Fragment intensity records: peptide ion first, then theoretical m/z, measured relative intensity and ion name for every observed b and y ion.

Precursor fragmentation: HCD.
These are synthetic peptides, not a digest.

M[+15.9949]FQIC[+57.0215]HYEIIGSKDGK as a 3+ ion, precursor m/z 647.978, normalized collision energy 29
147.113 , 0.46 [y1];
204.134 , 0.43 [y2];
295.111 , 0.19 [b2];
319.161 , 0.13 [y3];
352.701 , 0.07 [y7^2];
423.170 , 0.33 [b3];
447.256 , 0.08 [y4];
534.288 , 0.13 [y5];
563.228 , 0.25 [b8^2];
591.310 , 1.00 [y6];
623.825 , 0.25 [y11^2];
703.840 , 0.37 [y12^2];
704.394 , 0.53 [y7];
760.382 , 0.27 [y13^2];
812.387 , 0.09 [b13^2];
817.478 , 0.24 [y8];
824.412 , 0.33 [y14^2];
869.900 , 0.08 [b14^2];
897.946 , 0.18 [y15^2];
946.520 , 0.28 [y9];
1109.584 , 0.12 [y10];
1125.449 , 0.14 [b8];
1238.533 , 0.06 [b9]

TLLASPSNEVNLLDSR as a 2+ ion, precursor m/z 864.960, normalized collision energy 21
215.139 , 0.25 [b2];
262.151 , 0.10 [y2];
328.223 , 0.28 [b3];
377.178 , 0.10 [y3];
399.260 , 0.20 [b4];
486.292 , 0.29 [b5];
490.262 , 0.08 [y4];
603.346 , 0.04 [y5];
622.318 , 0.32 [y11^2];
665.833 , 0.25 [y12^2];
701.352 , 0.10 [y13^2];
717.389 , 0.10 [y6];
757.894 , 0.40 [y14^2];
816.457 , 0.07 [y7];
913.463 , 0.03 [b9];
945.500 , 0.05 [y8];
1012.531 , 0.03 [b10];
1059.543 , 0.03 [y9];
1126.574 , 0.01 [b11];
1146.575 , 0.05 [y10];
1239.658 , 0.03 [b12];
1243.628 , 1.00 [y11];
1330.660 , 0.40 [y12];
1352.742 , 0.03 [b13];
1401.697 , 0.23 [y13];
1467.769 , 0.02 [b14];
1514.781 , 0.04 [y14]

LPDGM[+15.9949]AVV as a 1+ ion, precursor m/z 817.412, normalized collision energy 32
211.144 , 0.15 [b2];
217.155 , 0.03 [y2];
326.171 , 0.22 [b3];
383.193 , 0.24 [b4];
435.227 , 0.03 [y4];
492.249 , 0.05 [y5];
530.228 , 0.60 [b5];
601.265 , 1.00 [b6];
700.333 , 0.80 [b7];
704.328 , 0.52 [y7]

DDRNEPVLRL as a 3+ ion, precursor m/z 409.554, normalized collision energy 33
132.102 , 0.07 [y1];
231.061 , 0.03 [b2];
251.106 , 0.03 [b4^2];
288.203 , 0.36 [y2];
299.208 , 0.26 [y5^2];
315.628 , 0.07 [b5^2];
364.154 , 0.06 [b6^2];
387.162 , 0.17 [b3];
401.287 , 1.00 [y3];
498.801 , 0.03 [y8^2];
500.355 , 0.58 [y4];
501.205 , 0.42 [b4];
556.315 , 0.02 [y9^2];
597.408 , 0.62 [y5];
630.248 , 0.46 [b5];
727.301 , 0.02 [b6]

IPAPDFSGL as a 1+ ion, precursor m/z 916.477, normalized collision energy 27
211.144 , 0.08 [b2];
282.181 , 0.04 [b3];
423.224 , 0.06 [y4];
494.261 , 0.10 [b5];
635.304 , 1.00 [y6];
641.329 , 0.15 [b6];
706.341 , 0.16 [y7];
728.361 , 0.10 [b7];
785.383 , 0.09 [b8];
803.393 , 0.54 [y8]

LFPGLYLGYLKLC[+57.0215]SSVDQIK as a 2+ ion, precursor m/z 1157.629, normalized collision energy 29
147.113 , 0.02 [y1];
260.197 , 0.04 [y2];
261.160 , 0.05 [b2];
388.255 , 0.06 [y3];
415.234 , 0.08 [b4];
503.282 , 0.06 [y4];
528.318 , 0.07 [b5];
602.351 , 0.02 [y5];
689.383 , 0.03 [y6];
691.381 , 0.09 [b6];
755.900 , 0.02 [y13^2];
776.415 , 0.05 [y7];
804.465 , 0.06 [b7];
812.442 , 0.05 [y14^2];
861.487 , 0.02 [b8];
893.974 , 0.06 [y15^2];
936.445 , 0.09 [y8];
950.516 , 0.02 [y16^2];
1024.550 , 0.04 [b9];
1027.553 , 1.00 [y18^2];
1049.530 , 0.12 [y9];
1084.577 , 0.02 [b19^2];
1101.087 , 0.07 [y19^2];
1137.634 , 0.02 [b10];
1177.625 , 0.11 [y10];
1290.709 , 0.08 [y11];
1378.813 , 0.02 [b12];
1453.772 , 0.04 [y12];
1510.793 , 0.18 [y13];
1623.877 , 0.09 [y14];
1625.876 , 0.01 [b14];
1712.908 , 0.01 [b15];
1786.941 , 0.05 [y15];
1927.003 , 0.01 [b17]

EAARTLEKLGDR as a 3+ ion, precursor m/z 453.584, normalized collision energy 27
175.119 , 0.44 [y1];
201.087 , 0.04 [b2];
230.629 , 0.07 [y4^2];
294.677 , 0.20 [y5^2];
347.167 , 0.75 [y3];
359.198 , 0.04 [y6^2];
460.251 , 1.00 [y4];
466.264 , 0.07 [y8^2];
506.793 , 0.15 [b9^2];
579.833 , 0.38 [y10^2];
588.346 , 0.31 [y5];
592.817 , 0.09 [b11^2];
615.352 , 0.25 [y11^2];
642.357 , 0.11 [b6];
717.389 , 0.15 [y6];
771.400 , 0.44 [b7];
899.495 , 0.11 [b8]

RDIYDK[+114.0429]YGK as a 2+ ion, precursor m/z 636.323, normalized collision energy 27
147.113 , 0.19 [y1];
204.134 , 0.54 [y2];
272.135 , 0.11 [b2];
367.198 , 0.31 [y3];
385.219 , 0.07 [b3];
453.227 , 0.04 [b6^2];
534.759 , 0.03 [b7^2];
548.283 , 0.17 [b4];
563.270 , 0.05 [b8^2];
609.336 , 0.60 [y4];
663.310 , 1.00 [b5];
724.362 , 0.09 [y5];
887.426 , 0.07 [y6];
905.448 , 0.39 [b6];
1000.510 , 0.10 [y7];
1068.511 , 0.57 [b7];
1115.537 , 0.07 [y8];
1125.532 , 0.36 [b8]

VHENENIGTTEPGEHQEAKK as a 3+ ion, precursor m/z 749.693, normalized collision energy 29
147.113 , 0.12 [y1];
237.135 , 0.57 [b2];
275.208 , 0.03 [y2];
346.245 , 0.03 [y3];
362.156 , 0.03 [b6^2];
366.177 , 0.20 [b3];
370.706 , 0.04 [y6^2];
435.227 , 0.02 [y7^2];
447.209 , 0.06 [b8^2];
475.287 , 0.03 [y4];
480.220 , 0.04 [b4];
497.733 , 0.03 [b9^2];
512.265 , 1.00 [y9^2];
576.786 , 0.03 [y10^2];
603.346 , 0.03 [y5];
609.263 , 0.07 [b5];
627.310 , 0.09 [y11^2];
677.833 , 0.03 [y12^2];
706.344 , 0.11 [y13^2];
723.306 , 0.16 [b6];
740.405 , 0.13 [y6];
762.886 , 0.07 [y14^2];
819.908 , 0.08 [y15^2];
822.866 , 0.02 [b15^2];
836.390 , 0.20 [b7];
884.429 , 0.04 [y16^2];
893.411 , 0.16 [b8];
926.469 , 0.09 [y8];
941.451 , 0.20 [y17^2];
951.417 , 0.04 [b17^2];
986.935 , 0.08 [b18^2];
994.459 , 0.08 [b9];
1005.972 , 0.62 [y18^2];
1023.522 , 0.93 [y9];
1050.983 , 0.09 [b19^2];
1152.564 , 0.08 [y10];
1224.549 , 0.19 [b11];
1253.612 , 0.08 [y11];
1411.681 , 0.10 [y13]